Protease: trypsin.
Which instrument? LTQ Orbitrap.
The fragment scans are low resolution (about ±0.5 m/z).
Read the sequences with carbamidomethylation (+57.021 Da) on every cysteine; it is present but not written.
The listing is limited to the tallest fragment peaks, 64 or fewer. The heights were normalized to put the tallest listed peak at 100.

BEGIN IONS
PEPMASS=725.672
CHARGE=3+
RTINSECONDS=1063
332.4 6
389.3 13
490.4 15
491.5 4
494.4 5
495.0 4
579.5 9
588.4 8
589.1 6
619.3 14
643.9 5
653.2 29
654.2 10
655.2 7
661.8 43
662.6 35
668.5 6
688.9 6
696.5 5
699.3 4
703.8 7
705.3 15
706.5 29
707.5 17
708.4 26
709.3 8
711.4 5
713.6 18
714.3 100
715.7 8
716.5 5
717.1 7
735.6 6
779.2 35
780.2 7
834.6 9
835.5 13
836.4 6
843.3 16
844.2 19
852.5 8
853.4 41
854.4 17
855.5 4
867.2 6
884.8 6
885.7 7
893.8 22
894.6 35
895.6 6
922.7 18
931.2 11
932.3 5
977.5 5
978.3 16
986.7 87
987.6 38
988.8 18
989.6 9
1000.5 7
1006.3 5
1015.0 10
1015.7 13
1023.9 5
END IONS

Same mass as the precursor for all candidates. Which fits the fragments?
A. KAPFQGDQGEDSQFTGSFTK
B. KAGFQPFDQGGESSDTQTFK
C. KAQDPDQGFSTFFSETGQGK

Choice C (KAQDPDQGFSTFFSETGQGK).

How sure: high, 99%
Interpreted peaks: 986.7: b18++, 661.8: b12++, 853.4: y8, 779.2: b14++, 706.5: y7, 893.8: b16++, 922.7: b17++, 707.5: y7 13C, 854.4: y8 13C, 843.3: b15++, 490.4: y5, 619.3: y6, 389.3: y4, 835.5: y8-H2O, 1015.0: b19++ or y19-H2O++, 579.5: b11-H2O++, 834.6: b15-H2O++, 588.4: b11++, 1000.5: y9, 836.4: y8-H2O 13C, 332.4: y3, 668.5: y12++, 735.6: b13++, 867.2: y16++, 494.4: b9++, 491.5: y5 13C